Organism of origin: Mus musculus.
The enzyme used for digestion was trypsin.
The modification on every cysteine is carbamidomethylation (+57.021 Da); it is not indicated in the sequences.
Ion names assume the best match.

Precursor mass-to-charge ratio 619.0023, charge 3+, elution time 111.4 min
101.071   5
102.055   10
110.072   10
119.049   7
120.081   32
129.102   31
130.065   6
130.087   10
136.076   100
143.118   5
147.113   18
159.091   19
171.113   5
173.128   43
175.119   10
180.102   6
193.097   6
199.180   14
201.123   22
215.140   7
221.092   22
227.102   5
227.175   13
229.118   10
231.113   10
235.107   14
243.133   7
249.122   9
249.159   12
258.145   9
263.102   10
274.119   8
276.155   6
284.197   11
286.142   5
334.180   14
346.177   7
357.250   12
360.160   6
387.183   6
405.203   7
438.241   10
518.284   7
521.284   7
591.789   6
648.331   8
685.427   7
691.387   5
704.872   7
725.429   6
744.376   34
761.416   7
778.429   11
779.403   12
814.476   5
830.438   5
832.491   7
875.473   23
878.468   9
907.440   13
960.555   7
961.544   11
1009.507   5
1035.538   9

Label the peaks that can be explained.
{"y1": 147.113, "y2": 276.155, "y4": 518.284, "y6": 744.376, "y7": 907.440, "y8": 1035.538, "y9(2+)": 591.789, "y10(2+)": 648.331, "y11(2+)": 704.872, "y12(2+)": 761.416, "b2": 221.092, "b3": 334.180, "y1-H2O": 129.102, "y1-NH3": 130.087, "y2-H2O": 258.145, "y3-H2O": 387.183, "a2": 193.097, "GLL internal": 284.197, "imm. E": 102.055, "imm. Y": 136.076}

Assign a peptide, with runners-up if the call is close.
{"YGLLILM[+15.9949]KYPEIEEK": "very strong"}

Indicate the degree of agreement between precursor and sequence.
Theory gives m/z 619.0022; the error is then +0.1 ppm.

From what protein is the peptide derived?
Cytochrome P450 2E1 (Cyp2e1, Q05421), residues 310 to 324.

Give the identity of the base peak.
The ion imm. Y accounts for m/z 136.076: the immonium ion of tyrosine.